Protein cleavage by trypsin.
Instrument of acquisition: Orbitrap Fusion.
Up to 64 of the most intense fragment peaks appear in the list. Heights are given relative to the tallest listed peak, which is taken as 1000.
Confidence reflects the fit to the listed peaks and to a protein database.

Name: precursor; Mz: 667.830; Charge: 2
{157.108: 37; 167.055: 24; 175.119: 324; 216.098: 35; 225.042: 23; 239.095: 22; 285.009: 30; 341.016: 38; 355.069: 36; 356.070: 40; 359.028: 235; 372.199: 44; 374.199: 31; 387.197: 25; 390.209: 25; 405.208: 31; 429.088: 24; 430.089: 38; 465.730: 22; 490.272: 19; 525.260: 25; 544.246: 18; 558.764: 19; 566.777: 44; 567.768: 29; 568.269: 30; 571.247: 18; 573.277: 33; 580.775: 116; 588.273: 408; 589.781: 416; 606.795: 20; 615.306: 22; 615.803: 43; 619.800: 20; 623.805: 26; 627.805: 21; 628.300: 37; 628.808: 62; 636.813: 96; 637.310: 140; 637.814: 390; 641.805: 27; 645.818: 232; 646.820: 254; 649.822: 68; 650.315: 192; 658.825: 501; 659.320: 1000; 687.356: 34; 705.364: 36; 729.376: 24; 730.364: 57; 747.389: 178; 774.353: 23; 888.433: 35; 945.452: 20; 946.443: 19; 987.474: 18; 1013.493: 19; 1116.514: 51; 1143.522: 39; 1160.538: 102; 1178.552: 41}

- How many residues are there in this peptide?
  10 residues.

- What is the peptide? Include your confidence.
  1. SQRTDWRTER | 0.99

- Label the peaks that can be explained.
  175.119 y1, 405.208 y3, 747.389 y5, 374.199 y5^2, 216.098 b2, 372.199 b3, 588.273 b5, 774.353 b6, 465.730 b7^2, 1160.538 b9, 580.775 b9^2, 157.108 y1-H2O, 387.197 y3-H2O, 729.376 y5-H2O, 730.364 y5-NH3, 945.452 y7-H2O, 946.443 y7-NH3, 615.306 y9-H2O^2, 615.803 y9-NH3^2, 571.247 b5-NH3, 1013.493 b8-H2O, 1143.522 b9-NH3, 658.825 prec-H2O^2, 659.320 prec-NH3^2, 573.277 int(WRTE)

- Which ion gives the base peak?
  m/z 659.320 is prec-NH3^2: the whole peptide after loss of ammonia.

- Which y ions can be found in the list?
  y1, y3 and y5.